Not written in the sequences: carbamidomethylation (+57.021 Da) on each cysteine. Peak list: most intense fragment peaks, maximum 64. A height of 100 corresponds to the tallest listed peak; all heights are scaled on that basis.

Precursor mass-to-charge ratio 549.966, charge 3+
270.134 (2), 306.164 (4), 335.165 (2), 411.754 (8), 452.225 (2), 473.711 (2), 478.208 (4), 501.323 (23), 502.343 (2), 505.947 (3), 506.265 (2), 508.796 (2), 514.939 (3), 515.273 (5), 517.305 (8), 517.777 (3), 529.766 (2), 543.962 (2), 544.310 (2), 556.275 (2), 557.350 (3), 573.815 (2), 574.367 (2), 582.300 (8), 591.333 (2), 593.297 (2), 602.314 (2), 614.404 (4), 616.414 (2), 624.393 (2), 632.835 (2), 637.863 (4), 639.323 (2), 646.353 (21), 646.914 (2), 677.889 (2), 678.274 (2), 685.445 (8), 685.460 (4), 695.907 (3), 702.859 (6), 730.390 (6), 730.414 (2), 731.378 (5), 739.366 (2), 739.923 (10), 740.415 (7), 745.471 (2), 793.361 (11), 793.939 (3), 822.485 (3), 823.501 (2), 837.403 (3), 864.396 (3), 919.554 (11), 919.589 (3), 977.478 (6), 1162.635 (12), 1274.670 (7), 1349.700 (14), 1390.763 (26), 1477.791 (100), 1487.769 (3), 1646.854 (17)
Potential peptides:
1. AVSVEENPHAIPTRK	99%
PTMs: none; Theoretical neutral mass: 1646.8740 Da; Cleavages seen: 10 of 14; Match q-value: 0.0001; Order not fixed by the main ion series: A1-V2, P12-K15
Assignments: y7(2+) at 411.75, internal ENPH at 478.21, y4 at 501.32, y9-NH3(2+) at 508.80, y9(2+) at 517.31, parent-H2O(3+) at 543.96, y5 at 614.40, y11(2+) at 646.35, y6 at 685.45, y13-H2O(2+) at 730.39, y8 at 919.55, y10 at 1162.64, y11-NH3 at 1274.67, y12 at 1390.76, y13 at 1477.79

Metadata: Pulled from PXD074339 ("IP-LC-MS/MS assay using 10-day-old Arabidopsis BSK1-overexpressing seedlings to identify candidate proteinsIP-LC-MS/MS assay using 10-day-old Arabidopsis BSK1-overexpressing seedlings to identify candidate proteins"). The analysed material came from Arabidopsis thaliana. Sample details: material: seedlings; time: 10 days; extract: anti-GFP immunoprecipitation. Cleavage enzyme: trypsin. Instrument: timsTOF Pro (fragmentation by CID).